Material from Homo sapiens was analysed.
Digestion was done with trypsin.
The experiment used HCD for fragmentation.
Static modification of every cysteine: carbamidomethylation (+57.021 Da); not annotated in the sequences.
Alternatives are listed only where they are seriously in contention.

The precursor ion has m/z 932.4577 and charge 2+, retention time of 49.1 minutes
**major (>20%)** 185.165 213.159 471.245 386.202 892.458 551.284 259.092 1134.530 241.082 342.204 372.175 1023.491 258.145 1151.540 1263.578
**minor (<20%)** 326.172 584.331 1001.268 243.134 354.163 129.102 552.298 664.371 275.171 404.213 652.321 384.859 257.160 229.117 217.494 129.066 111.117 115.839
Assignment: LVEEIEQMNNLFQ[+0.9840]QK - secure
Modified residues: deamidation on Q13 | Calculated monoisotopic mass: 1862.9084 Da | Precursor mass error: -4.1 ppm | Explained intensity: 87% | Bond coverage: 11 of 14 | Protein match: Apoptosis-stimulating of p53 protein 2 (TP53BP2, Q13625) | Residues: 210-224 | Protein's organism: Homo sapiens | Neutral mass: 1862.901 Da | Residues the ladder does not order: L1-V2, Q14-K15
Peaks accounted for:
- y1-H2O+, 129.10
- a2+, 185.17
- b2+, 213.16
- int(VE), 229.12
- int(EE-H2O), 241.08
- int(EI), 243.13
- y2-H2O+, 257.16
- y2-NH3+, 258.15
- int(EE), 259.09
- y2+, 275.17
- b3+, 342.20
- int(EEI), 372.18
- y3-H2O+, 386.20
- y3+, 404.21
- b4+, 471.25
- y4+, 551.28
- b5+, 584.33
- y5+, 664.37
- y7+, 892.46
- y8+, 1023.49
- y9-NH3+, 1134.53
- y9+, 1151.54
- y10-NH3+, 1263.58